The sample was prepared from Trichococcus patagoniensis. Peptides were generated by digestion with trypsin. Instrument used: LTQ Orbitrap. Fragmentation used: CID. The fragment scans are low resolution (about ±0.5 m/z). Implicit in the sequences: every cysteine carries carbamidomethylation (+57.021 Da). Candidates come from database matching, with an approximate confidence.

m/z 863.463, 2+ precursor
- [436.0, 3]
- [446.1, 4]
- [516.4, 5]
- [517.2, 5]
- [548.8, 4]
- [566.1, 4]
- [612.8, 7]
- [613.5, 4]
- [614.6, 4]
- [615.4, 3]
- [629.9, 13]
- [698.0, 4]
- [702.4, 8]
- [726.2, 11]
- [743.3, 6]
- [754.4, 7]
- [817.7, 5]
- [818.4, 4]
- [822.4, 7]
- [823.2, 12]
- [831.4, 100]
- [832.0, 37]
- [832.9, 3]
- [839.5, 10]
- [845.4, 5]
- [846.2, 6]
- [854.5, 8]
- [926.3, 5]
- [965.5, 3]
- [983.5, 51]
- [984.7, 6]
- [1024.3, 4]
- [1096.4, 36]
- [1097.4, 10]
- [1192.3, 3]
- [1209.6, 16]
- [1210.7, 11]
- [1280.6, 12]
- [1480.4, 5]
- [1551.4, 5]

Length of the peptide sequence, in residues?
Peptide length = 17 residues.

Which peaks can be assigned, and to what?
y5 516.4, y7 +SV 702.4, y8 +H 839.5, y9 +S 926.3, y10 +G 983.5, y11 +I 1096.4, y11++ 548.8, y12 +I 1209.6, y13 +A 1280.6, y15++ +NL 754.4, b4 446.1, b6 +AI 629.9, b7 +I 743.3, b10 +GSH 1024.3, y8-NH3 822.4, y10-H2O 965.5, b7-NH3 726.2, p-H2O++ 854.5, y11 isotope 1097.4

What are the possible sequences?
M(+15.99)ANLAIIGSHSVNGVAR [0.99]

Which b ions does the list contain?
b4, b6, b7 and b10.

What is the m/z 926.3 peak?
The ion at m/z 926.3 is y9, corresponding to the last 9 residues (SHSVNGVAR), charge 1+.

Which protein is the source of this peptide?
Alpha-1,4 glucan phosphorylase (C8U37_105122, A0A2T5IN29), residues 408 to 424.

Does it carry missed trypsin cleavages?
None were missed.